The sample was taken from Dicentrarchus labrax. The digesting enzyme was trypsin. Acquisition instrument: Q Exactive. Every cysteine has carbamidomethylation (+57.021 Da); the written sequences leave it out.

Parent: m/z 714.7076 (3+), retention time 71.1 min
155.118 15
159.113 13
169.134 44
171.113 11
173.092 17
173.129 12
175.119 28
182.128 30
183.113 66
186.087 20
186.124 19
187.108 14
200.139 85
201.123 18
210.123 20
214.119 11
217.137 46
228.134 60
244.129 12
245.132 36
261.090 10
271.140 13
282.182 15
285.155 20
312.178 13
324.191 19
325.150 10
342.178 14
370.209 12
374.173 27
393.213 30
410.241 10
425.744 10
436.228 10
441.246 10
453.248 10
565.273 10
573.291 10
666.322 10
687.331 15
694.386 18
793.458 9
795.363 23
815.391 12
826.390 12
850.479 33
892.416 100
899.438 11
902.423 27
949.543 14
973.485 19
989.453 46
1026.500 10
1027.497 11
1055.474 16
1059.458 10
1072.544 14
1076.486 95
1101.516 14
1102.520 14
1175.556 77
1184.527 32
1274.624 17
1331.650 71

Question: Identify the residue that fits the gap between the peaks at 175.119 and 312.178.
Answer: The residue mass of histidine (H) is 137.059, which matches the gap of 137.059.

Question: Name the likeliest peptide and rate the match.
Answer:
1) QVLSVANVGVVSSSQNNFHR	near certain, 99%

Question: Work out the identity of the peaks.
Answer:
ion	m/z
int SV-CO	159.113
int VA	171.113
int LS-CO	173.129
y_1	175.119
int LS-H2O	183.113
int AN	186.087
int NV-CO	186.124
int SV	187.108
a_2	200.139
int LS	201.123
b_2-H2O	210.123
int NV	214.119
b_2	228.134
int NVG	271.140
int VAN	285.155
y_2	312.178
b_3-NH3	324.191
int ANVG	342.178
int NVGV	370.209
b_4-H2O	410.241
y_4	573.291
y_12^2	666.322
y_5	687.331
b_7-H2O	694.386
b_8-H2O	793.458
y_6	815.391
b_9-H2O	850.479
y_7	902.423
b_10-H2O	949.543
y_8	989.453
y_9-NH3	1059.458
y_9	1076.486
y_10	1175.556
y_11	1274.624
y_12	1331.650

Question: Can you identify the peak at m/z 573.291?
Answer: At m/z 573.291 the ion is y_4, which denotes the last 4 residues (NFHR), charge 1+.

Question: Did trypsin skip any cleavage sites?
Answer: Zero missed sites.